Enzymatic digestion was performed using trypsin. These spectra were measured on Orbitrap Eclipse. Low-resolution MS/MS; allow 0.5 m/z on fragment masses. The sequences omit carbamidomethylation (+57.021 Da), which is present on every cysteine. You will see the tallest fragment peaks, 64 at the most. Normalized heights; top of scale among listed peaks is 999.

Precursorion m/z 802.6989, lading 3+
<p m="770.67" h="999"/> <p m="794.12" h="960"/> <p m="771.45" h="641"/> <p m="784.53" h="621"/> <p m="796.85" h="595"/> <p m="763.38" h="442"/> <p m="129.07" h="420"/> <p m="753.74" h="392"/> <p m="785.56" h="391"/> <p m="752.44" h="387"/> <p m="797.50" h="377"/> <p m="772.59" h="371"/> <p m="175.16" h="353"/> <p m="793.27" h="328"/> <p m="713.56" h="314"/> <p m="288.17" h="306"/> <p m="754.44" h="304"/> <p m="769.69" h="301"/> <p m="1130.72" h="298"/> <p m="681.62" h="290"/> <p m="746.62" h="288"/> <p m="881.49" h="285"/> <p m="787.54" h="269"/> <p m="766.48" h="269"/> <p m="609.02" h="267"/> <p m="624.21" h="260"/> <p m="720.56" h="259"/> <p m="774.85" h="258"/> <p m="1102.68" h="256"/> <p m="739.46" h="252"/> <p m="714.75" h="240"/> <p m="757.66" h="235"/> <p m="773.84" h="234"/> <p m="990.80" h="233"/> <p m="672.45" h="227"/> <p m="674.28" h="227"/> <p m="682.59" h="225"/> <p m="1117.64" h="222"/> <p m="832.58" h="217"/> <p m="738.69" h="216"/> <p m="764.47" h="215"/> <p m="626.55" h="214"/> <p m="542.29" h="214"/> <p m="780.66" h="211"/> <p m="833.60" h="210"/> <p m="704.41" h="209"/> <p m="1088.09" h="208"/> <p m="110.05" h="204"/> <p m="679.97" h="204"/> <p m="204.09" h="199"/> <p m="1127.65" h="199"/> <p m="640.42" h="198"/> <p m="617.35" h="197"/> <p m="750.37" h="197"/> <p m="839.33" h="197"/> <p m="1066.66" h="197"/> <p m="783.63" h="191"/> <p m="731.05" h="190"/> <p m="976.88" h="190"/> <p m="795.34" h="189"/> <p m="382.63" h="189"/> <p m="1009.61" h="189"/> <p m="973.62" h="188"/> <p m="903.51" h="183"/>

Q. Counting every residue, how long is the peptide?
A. Residue count: 23.

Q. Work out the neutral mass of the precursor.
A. Taking the proton mass 1.00728 off the m/z and then multiplying by 3 gives 2405.075 Da.

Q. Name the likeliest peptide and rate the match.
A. RAPEGLGAETGDDEDEFRGEAGK (0.99)

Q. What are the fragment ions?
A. 204.09 -> y2 | 617.35 -> y6 | 763.38 -> y14 2+ | 976.88 -> y19 2+ | 624.21 -> b6 | 752.44 -> b8 | 881.49 -> b9 | 757.66 -> b15 2+ | 973.62 -> b18 2+ | 1066.66 -> b20 2+ | 1130.72 -> b22 2+ | 129.07 -> a1 or y1-H2O | 754.44 -> b22 3+ or y14-H2O 2+ | 796.85 -> p-H2O 3+